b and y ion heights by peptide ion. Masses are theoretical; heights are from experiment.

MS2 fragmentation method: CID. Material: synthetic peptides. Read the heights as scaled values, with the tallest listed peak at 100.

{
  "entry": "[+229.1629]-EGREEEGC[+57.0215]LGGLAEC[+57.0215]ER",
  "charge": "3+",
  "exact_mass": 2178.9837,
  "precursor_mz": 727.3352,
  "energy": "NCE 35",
  "mz": [286.6713,304.1616,351.1926,359.2128,389.1816,416.2343,417.6924,446.2031,464.1922,480.2352,502.7451,508.7459,572.3354,582.7604,588.7613,593.2348,645.3033,664.2719,673.8140,701.3780,702.3248,740.3138,758.8668,777.3560,794.3854,804.8351,830.4205,834.3774,858.9067,882.8856,891.3989,911.3964,938.9220,959.4631,1003.4433,1004.4830,1016.4846,1164.5135,1176.5153,1221.5350,1289.5994,1350.5776,1403.6422,1479.6202,1516.7263],
  "rel": [11,6,12,12,2,48,1,1,44,57,2,12,5,16,58,21,62,58,73,33,58,4,52,12,48,4,9,36,78,2,100,53,22,6,96,62,4,10,2,31,5,10,4,4,1],
  "annotation": ["b3^2","y2","b4^2","b1","y6^2","b2","y7^2","y8^2","y3","b6^2","y9^2","b7^2","b3","y10^2","b8^2","y4","b9^2","y5","b10^2","b4","b11^2","y13^2","b12^2","y6","b13^2","y14^2","b5","y7","b14^2","y15^2","y8","y16^2","b15^2","b6","b16^2","y9","b7","y10","b8","y11","b9","y12","b11","y13","b12"]
}

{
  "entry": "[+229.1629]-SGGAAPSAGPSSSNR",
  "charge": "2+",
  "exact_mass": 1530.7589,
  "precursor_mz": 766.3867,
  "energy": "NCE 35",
  "mz": [289.1619,317.2022,374.2237,376.1939,388.1883,431.2452,463.2259,502.2823,550.2579,573.3194,647.3107,670.3721,704.3322,775.3693,828.4413,862.4013,885.4628,959.4541,1030.4912,1069.5476,1101.5283,1156.5796,1158.5498,1215.5713,1243.6116,1357.6545],
  "rel": [5,7,6,2,1,18,4,64,1,80,34,8,21,8,22,8,24,100,27,6,7,4,8,23,2,10],
  "annotation": ["y2","b1","b2","y3","y8^2","b3","y4","b4","y5","b5","y6","b6","y7","y8","b8","y9","b9","y10","y11","b11","y12","b12","y13","y14","b13","b14"]
}

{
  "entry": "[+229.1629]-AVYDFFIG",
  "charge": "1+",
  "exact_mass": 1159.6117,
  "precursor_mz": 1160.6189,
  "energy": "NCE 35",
  "mz": [400.2757,563.3391,678.3660,825.4344,972.5028,1085.5869],
  "rel": [8,8,77,46,100,90],
  "annotation": ["b2","b3","b4","b5","b6","b7"]
}

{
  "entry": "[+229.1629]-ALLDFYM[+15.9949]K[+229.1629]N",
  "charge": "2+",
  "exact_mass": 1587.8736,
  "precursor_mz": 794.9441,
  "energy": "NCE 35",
  "mz": [301.2073,414.2914,490.3187,527.3754,637.3541,642.4024,644.8441,728.9174,800.4174,947.4858,952.5341,1062.5127,1099.5696,1175.5968,1288.6809],
  "rel": [15,22,6,20,6,100,6,20,4,39,11,13,4,7,6],
  "annotation": ["b1","b2","y2","b3","y3","b4","y8^2","b8^2","y4","y5","b6","y6","b7","y7","y8"]
}

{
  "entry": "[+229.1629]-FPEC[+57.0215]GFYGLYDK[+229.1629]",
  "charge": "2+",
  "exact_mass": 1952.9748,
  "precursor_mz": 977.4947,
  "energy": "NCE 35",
  "mz": [376.2757,377.2386,474.2914,491.3027,603.3340,654.3660,676.3314,763.3646,767.4501,820.3861,824.4716,967.4545,987.5349,1130.5178,1134.6033,1187.5393,1191.6248,1300.6234,1351.6554,1463.6866,1480.6980,1577.7507,1578.7136],
  "rel": [52,39,2,11,14,22,2,7,7,7,35,6,21,14,8,8,17,13,21,9,4,90,100],
  "annotation": ["y1","b1","b2","y2","b3","y3","y9^2","b4","y4","b5","y5","b6","y6","b7","y7","b8","y8","b9","y9","b10","y10","y11","b11"]
}

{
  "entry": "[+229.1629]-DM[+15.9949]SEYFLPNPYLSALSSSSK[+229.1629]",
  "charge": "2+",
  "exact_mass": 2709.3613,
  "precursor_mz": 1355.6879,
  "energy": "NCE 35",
  "mz": [463.3078,550.3398,637.3718,708.3072,724.4039,837.4879,871.3705,908.5250,995.5571,1018.4389,1108.6411,1110.0753,1131.5229,1271.7045,1342.6187,1368.7572,1482.8002,1579.8529,1602.7347,1692.9370,1715.8188,1840.0054,1986.9720],
  "rel": [2,6,8,8,17,8,17,10,23,35,12,6,56,4,4,23,4,100,4,19,6,8,4],
  "annotation": ["y2","y3","y4","b4","y5","y6","b5","y7","y8","b6","y9","y18^2","b7","y10","b9","y11","y12","y13","b11","y14","b12","y15","b15"]
}

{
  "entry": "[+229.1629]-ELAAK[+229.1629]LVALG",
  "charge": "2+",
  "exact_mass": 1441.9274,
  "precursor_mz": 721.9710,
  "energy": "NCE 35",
  "mz": [359.2128,472.2969,486.3181,543.3340,592.3943,614.3711,627.9129,684.4550,829.5709,900.6080,971.6290,1084.7130,1183.7815],
  "rel": [8,9,15,29,59,6,89,100,4,5,9,5,1],
  "annotation": ["b1","b2","b5^2","b3","b7^2","b4","b8^2","b9^2","y6","y7","b5","b6","b7"]
}